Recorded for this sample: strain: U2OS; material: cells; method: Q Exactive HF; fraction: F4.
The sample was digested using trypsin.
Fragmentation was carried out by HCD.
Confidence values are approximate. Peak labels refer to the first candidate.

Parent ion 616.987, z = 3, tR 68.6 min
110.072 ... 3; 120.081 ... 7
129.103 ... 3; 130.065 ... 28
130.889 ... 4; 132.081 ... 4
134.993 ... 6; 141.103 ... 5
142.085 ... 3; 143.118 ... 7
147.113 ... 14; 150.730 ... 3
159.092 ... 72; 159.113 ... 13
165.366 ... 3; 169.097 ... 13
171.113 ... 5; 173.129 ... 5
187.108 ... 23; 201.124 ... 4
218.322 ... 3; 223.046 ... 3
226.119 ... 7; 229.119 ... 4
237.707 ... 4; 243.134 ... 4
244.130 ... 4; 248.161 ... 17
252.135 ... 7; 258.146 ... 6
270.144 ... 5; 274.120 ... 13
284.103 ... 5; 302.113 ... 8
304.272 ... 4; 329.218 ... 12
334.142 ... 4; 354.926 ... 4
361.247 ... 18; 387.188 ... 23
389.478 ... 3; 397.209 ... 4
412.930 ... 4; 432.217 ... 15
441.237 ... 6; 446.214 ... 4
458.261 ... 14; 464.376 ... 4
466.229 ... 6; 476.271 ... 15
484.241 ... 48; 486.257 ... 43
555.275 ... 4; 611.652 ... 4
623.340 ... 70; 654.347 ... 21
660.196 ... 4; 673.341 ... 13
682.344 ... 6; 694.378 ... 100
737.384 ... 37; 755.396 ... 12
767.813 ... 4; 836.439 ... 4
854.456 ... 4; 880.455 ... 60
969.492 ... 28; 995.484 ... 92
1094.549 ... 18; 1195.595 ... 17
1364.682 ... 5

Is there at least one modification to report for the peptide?
Nope.

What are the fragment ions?
147.113 → y1 +K
248.161 → y2 +T
361.247 → y3 +L
476.271 → y4 +D
623.340 → y5 +F
694.378 → y6 +A
880.455 → y7 +W
995.484 → y8 +D
1094.549 → y9 +V
1195.595 → y10 +T
682.344 → y12++ +PA
187.108 → b2 +VS
244.130 → b3 +G
486.257 → b5 +LE
654.347 → b7 +PA
755.396 → b8 +T
854.456 → b9 +V
969.492 → b10 +D
129.103 → y1-H2O
458.261 → y4-H2O
432.217 → y7-NH3++
673.341 → y12-H2O++
169.097 → b2-H2O
226.119 → b3-H2O
737.384 → b8-H2O
159.113 → a2
143.118 → int(GL-CO)
171.113 → int(GL)
173.129 → int(TV-CO)
201.124 → int(TV)
229.119 → int(DL)
243.134 → int(LE)
252.135 → int(PAT-H2O)
258.146 → int(SGL)
270.144 → int(PAT)
274.120 → int(DW-CO)
302.113 → int(DW)
334.142 → int(AFD)
387.188 → int(SGLE)
397.209 → int(GLEP)
484.241 → int(PATVD)
120.081 → immonium F
159.092 → immonium W

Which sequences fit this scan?
VSGLEPATVDWAFDLTK
Assignment confidence: high

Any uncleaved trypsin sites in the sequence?
Missed cleavages: none.

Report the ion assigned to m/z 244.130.
m/z 244.130 is identified as b3, representing the first 3 residues (VSG), charge 1+.

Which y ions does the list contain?
y1, y2, y3, y4, y5, y6, y7, y8, y9, y10 and y12.

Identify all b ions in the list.
b2, b3, b5, b7, b8, b9 and b10.